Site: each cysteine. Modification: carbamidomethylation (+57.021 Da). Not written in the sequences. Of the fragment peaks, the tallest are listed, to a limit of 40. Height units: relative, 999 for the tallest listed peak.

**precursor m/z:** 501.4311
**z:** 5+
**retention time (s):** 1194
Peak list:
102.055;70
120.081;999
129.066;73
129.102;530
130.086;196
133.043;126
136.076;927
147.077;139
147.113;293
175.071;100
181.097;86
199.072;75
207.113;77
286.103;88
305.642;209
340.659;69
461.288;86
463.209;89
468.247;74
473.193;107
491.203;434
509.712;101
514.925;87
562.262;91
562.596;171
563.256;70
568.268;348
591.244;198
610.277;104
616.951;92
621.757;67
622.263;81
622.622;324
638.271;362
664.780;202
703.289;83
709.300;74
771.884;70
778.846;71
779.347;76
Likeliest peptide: CRSSFYCCKEHQRQDWKK, 90%
Modifications: only the fixed ones | Formula: C105H159N35O31S3 | Theoretical neutral mass: 2502.1103 Da | Share of listed intensity explained: 72% | Bonds covered: 6 of 17 | Organism: Homo sapiens | Residues whose order the peaks leave open: C1-S4, C8-D15, W16-K17
Annotated peaks: 102.055 -> immonium E; 120.081 -> immonium F; 129.102 -> y1-H2O; 130.086 -> y1-NH3; 133.043 -> a1; 136.076 -> immonium Y; 147.077 -> SS-CO internal; 147.113 -> y1; 175.071 -> SS internal; 461.288 -> y3; 463.209 -> a4; 473.193 -> b4-H2O; 491.203 -> b4; 514.925 -> y11 3+; 568.268 -> y12 3+; 610.277 -> a5; 622.622 -> y13 3+; 638.271 -> b5; 771.884 -> y11 2+

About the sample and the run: Sample species: Homo sapiens. Protein cleavage by trypsin. Fragmented by HCD.